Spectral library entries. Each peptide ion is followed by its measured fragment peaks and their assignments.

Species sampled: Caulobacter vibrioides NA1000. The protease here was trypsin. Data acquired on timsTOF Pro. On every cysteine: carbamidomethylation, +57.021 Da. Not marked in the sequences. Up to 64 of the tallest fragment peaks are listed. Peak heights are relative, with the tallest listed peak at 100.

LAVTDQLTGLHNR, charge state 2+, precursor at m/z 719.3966
[1437.780,100] precursor, [1419.760,26], [1324.693,18] y12
[1306.693,5] y12-18, [1253.653,47] y11, [1155.690,2]
[1155.593,30] y10 M+1, [1154.594,24] y10, [1138.572,4]
[1137.572,3], [1053.544,24] y9, [1036.513,2] y9-17
[938.585,3], [938.512,14] y8, [921.489,3] y8-17
[899.528,3], [842.468,4], [824.445,3] b8-18
[810.454,34] y7, [794.434,4], [781.487,2]
[741.416,11] b7, [738.390,3], [710.877,5] precursor-17^2
[702.372,3], [697.376,35] y6, [688.371,2]
[671.385,2], [642.340,2], [636.306,2]
[618.838,4], [618.326,4] y11-18^2, [611.302,6] b6-17
[610.309,6], [609.826,2], [597.352,3]
[596.325,20] y5, [577.796,14] y10^2, [568.791,2] y10-18^2
[556.279,2], [540.316,3], [539.302,4] y4
[539.261,2], [529.260,7], [527.771,3]
[524.273,3], [517.298,4], [500.227,2]
[499.273,4], [497.227,2], [494.260,2]
[482.264,4] b5-18, [470.269,2], [461.247,2] y8-17^2
[444.203,2], [426.218,13] y3, [401.198,2]
[368.236,3], [357.173,6] DQL internal, [345.142,2] TDQ internal
[316.146,2], [298.667,2], [289.159,3] y2
[284.196,5] b3
Conf.: 99%

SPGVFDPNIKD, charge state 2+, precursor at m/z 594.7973
[1188.586,100] precursor, [1101.559,36] y10, [1016.502,6]
[1005.502,12], [987.491,7] y9-17, [986.466,6]
[849.445,6], [848.410,29] y7, [819.408,15]
[817.492,9], [817.418,57], [814.387,11] b8
[774.367,6], [748.396,18], [746.377,31]
[746.111,6], [743.360,7], [725.344,6]
[672.177,6], [624.309,6], [618.319,20]
[586.314,62] y5, [585.794,15] precursor-18^2, [579.382,6]
[579.345,14], [575.228,24], [569.367,6]
[564.793,23], [564.236,7], [559.217,9]
[553.299,6], [542.233,6], [541.260,6]
[525.266,8], [519.212,6], [516.247,6] PGVFD internal
[499.734,10], [497.312,6], [485.734,9]
[485.210,6], [473.196,6], [469.250,6]
[456.255,7], [446.181,6], [442.689,7]
[429.230,6], [428.208,11], [419.191,9] GVFD internal
[410.174,7], [400.177,7], [397.245,6]
[387.263,8], [365.688,6], [363.145,7]
[341.179,10] b4, [341.141,7], [316.168,7]
[313.180,16], [295.143,23], [284.091,6]
[277.099,8], [271.166,6], [242.113,23] b3
[242.097,7]
Conf.: 98%